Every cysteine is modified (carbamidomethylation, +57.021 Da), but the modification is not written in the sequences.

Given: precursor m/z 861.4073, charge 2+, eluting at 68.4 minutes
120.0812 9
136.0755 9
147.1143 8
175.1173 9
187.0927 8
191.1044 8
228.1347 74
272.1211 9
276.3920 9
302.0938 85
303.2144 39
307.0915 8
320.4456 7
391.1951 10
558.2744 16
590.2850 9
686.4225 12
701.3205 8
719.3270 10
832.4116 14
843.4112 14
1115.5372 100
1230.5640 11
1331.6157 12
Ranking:
#1 INYTDPWIEGDDKR (99%)
Mods: none | Chemical formula: C76H112N20O26 | Calculated mass: 1720.8057 Da | Mass error: -3.3 ppm | Explained intensity: 82% | Observed mass: 1720.800 Da
Explained peaks:
- Y immonium, 136.0755
- y_1, 175.1173
- b_2, 228.1347
- int(EGD), 302.0938
- y_2, 303.2144
- b_3, 391.1951
- y_9++, 558.2744
- y_5, 590.2850
- y_6-H2O, 701.3205
- y_6, 719.3270
- y_7, 832.4116
- y_9, 1115.5372
- y_10, 1230.5640
- y_11, 1331.6157

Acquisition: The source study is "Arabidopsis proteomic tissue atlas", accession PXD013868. The biological source of the sample is Arabidopsis thaliana. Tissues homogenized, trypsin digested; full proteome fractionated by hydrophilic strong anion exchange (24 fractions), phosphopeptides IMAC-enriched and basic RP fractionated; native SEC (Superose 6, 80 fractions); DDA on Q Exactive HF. Recorded for this sample: strain: Columbia-0; genotype: wild type. Peptides were generated by digestion with trypsin. MS instrument: Q Exactive HF | fragmentation: HCD.